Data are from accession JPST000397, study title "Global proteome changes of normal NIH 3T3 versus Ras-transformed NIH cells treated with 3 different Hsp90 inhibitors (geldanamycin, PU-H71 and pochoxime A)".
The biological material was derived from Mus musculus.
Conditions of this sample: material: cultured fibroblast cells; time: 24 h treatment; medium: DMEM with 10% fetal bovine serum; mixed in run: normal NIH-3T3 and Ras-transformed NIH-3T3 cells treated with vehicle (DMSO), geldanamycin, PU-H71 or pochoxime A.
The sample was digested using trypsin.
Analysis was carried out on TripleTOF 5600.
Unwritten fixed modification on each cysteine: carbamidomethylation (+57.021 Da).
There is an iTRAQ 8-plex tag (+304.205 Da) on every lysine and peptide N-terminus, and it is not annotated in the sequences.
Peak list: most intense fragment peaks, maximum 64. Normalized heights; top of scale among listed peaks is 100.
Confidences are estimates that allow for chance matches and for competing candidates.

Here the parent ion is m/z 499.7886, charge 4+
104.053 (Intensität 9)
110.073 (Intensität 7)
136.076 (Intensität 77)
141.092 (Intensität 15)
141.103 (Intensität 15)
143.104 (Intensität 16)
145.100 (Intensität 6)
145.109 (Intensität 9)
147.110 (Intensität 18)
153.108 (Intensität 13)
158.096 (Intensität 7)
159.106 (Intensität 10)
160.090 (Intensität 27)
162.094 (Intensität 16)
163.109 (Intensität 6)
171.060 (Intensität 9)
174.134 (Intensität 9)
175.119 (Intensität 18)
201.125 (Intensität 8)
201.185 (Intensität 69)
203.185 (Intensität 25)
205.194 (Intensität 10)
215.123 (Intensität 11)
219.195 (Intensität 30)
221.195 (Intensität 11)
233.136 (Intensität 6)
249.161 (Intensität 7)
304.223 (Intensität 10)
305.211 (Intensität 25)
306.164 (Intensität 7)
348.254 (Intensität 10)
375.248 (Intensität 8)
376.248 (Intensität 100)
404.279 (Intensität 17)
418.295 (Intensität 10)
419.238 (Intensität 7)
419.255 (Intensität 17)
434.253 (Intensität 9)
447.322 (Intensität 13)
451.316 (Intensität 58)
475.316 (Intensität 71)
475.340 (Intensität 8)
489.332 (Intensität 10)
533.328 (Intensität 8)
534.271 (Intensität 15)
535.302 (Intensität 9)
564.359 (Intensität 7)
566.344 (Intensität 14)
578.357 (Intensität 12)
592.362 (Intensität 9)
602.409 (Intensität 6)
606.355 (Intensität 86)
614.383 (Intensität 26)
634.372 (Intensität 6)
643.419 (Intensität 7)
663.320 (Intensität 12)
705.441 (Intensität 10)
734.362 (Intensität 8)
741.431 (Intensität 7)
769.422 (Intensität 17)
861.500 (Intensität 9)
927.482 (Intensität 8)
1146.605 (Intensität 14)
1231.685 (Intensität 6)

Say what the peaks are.
y1 = 451.316, y2 = 566.344, b1 = 376.248, b2 = 489.332, b3 = 602.409, b9 = 1231.685, a1 = 348.254, Imm-M = 104.053, tag ion = 305.211

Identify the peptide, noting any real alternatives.
1. ALINMSSLPAQDK	0.98